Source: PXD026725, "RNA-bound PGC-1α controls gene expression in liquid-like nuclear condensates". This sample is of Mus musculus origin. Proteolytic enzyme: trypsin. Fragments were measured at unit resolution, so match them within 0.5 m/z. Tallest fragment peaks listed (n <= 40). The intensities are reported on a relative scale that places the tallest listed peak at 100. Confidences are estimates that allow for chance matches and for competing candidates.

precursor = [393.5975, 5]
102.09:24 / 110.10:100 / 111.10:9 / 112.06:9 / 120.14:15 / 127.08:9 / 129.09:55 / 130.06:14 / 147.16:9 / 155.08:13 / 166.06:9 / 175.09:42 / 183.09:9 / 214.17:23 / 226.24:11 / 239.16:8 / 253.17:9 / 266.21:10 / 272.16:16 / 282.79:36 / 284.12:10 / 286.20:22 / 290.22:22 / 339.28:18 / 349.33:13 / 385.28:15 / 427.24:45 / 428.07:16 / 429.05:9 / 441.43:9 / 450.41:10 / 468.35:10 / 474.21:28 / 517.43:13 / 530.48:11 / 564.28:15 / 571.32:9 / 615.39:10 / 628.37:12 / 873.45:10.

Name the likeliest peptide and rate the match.
NTAKLDRETEELHHDR, 0.99

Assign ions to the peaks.
110.10 = imm. H | 175.09 = y1 | 214.17 = y3 2+ | 272.16 = y2-H2O | 282.79 = y4 2+ | 290.22 = y2 | 339.28 = y5 2+ | 427.24 = y3 | 428.07 = y3 isotope | 441.43 = y10 3+ | 468.35 = y7 2+ | 517.43 = y12 3+ | 564.28 = y4 | 615.39 = a6

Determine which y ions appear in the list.
y1, y2, y3, y4, y5, y7, y10 and y12.